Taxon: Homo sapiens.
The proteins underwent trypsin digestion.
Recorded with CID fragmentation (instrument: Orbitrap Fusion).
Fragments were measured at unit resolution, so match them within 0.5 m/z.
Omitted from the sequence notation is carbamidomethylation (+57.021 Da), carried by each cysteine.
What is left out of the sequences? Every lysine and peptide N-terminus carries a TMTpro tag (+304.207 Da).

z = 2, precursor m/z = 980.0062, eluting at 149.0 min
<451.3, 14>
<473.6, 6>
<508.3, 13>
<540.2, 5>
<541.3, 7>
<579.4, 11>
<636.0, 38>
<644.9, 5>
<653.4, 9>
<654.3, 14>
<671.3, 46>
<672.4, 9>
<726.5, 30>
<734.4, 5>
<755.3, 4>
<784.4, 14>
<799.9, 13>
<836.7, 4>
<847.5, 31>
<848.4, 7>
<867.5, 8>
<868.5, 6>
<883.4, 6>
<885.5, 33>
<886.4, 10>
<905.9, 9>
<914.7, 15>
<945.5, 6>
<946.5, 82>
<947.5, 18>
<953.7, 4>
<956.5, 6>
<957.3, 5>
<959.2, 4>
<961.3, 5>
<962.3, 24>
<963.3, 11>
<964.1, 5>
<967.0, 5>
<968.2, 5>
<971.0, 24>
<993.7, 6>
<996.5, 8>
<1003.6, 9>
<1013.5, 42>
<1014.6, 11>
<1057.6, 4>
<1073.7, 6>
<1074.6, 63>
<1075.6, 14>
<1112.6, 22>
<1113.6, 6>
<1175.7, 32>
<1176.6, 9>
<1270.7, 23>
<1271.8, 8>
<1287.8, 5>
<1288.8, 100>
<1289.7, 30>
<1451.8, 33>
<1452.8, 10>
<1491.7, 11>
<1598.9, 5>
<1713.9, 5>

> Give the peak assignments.
508.3,y4
671.3,y5
784.4,y6
885.5,y7
956.5,y8
1013.5,y9
1112.6,y10
734.4,b4
847.5,b5
946.5,b6
1003.6,b7
1074.6,b8
1175.7,b9
1288.8,b10
1451.8,b11
1598.9,b12
1713.9,b13
653.4,y5-H2O
654.3,y5-NH3
867.5,y7-H2O
996.5,y9-NH3
1057.6,b8-NH3
1270.7,b10-H2O
971.0,precursor-H2O^2
672.4,y5+i
848.4,b5+i
886.4,y7+i
947.5,b6+i
957.3,y8+i
1014.6,y9+i
1075.6,b8+i
1113.6,y10+i
1176.6,b9+i
1289.7,b10+i
1452.8,b11+i

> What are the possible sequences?
EGDQIVGATIYFDNL (secure, 99%)

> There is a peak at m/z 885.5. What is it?
The ion at m/z 885.5 is y7, corresponding to the last 7 residues (TIYFDNL), charge 1+.

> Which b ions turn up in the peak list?
b4, b5, b6, b7, b8, b9, b10, b11, b12 and b13.

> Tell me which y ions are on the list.
y4, y5, y6, y7, y8, y9 and y10.

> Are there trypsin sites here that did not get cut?
Zero.